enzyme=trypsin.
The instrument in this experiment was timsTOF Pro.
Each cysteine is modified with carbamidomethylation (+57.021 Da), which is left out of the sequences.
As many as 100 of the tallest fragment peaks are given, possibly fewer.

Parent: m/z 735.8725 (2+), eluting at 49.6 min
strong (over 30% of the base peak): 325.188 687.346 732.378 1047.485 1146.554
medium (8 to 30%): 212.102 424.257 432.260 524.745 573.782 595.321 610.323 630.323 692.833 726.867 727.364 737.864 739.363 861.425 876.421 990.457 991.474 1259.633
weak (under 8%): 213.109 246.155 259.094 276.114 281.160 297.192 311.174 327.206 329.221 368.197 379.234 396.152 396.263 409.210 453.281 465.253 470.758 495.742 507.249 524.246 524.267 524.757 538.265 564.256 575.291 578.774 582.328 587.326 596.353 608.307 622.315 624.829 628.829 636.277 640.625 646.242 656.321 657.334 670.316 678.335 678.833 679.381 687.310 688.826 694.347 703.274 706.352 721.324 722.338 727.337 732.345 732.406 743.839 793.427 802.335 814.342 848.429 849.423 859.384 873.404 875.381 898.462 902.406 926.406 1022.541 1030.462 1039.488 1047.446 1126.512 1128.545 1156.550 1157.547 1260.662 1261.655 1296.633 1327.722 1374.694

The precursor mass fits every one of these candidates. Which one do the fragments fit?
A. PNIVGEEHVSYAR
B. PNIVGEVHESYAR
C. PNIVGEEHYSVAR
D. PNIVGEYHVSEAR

C = PNIVGEEHYSVAR.

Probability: 0.99
Peak annotations:
y2: 246.155
y4: 432.260
y5: 595.321
y6: 732.378
y7: 861.425
y8: 990.457
y8²⁺: 495.742
y9: 1047.485
y9²⁺: 524.246
y10: 1146.554
y10²⁺: 573.782
y11: 1259.633
y11²⁺: 630.323
y12²⁺: 687.346
b2: 212.102
b3: 325.188
b4: 424.257
b6: 610.323
b7: 739.363
b8: 876.421
b9: 1039.488
b10: 1126.512
b12: 1296.633
y9-NH3: 1030.462
y10-H2O: 1128.545
y12-H2O²⁺: 678.335
y12-NH3²⁺: 678.833
b7-NH3: 722.338
b8-NH3: 859.384
a3: 297.192
a4: 396.263
a6: 582.328
a8: 848.429
prec-H2O²⁺: 726.867
prec-NH3²⁺: 727.364
internal EE: 259.094
internal NIV: 327.206
internal EEH: 396.152